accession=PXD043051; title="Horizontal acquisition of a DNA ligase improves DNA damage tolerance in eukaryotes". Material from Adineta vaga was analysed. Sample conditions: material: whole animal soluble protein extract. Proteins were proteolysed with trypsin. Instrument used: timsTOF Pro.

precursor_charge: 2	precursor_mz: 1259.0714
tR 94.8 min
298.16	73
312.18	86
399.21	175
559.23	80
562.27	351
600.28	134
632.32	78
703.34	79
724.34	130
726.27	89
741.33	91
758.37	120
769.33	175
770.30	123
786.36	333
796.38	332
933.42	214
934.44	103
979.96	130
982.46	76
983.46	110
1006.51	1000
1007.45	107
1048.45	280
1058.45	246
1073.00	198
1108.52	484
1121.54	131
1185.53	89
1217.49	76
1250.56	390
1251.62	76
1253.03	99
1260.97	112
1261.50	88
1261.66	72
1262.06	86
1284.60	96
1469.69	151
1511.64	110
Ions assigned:
1006.51,y8
1108.52,y18(2+)
1250.56,precursor-17(2+)
562.27,y4
786.36,b6
796.38,y6
1048.45,b8
933.42,b7
1073.00,y17(2+)
399.21,y3
769.33,b6-17
1469.69,y12
1121.54,y9
979.96,y16(2+)
1511.64,b12
1284.60,y10
312.18,y2
559.23,b4
Candidates, best first:
1. WDAWNLFDGQYDPISFYSHR (confidence 99%)
Modified residues: none | Calculated mass: 2516.1186 Da | Error: +3.8 ppm | Matched intensity: 68% | Bonds covered: 13 of 19 | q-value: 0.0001 | Source protein: Alpha-L-fucosidase (EDS130_LOCUS39495, A0A815K9J9) | Neutral mass: 2516.128 Da | Order not shown by the fragments: W1-D2, N5-L6, G9-Q10, P13-I14, S15-F16, H19-R20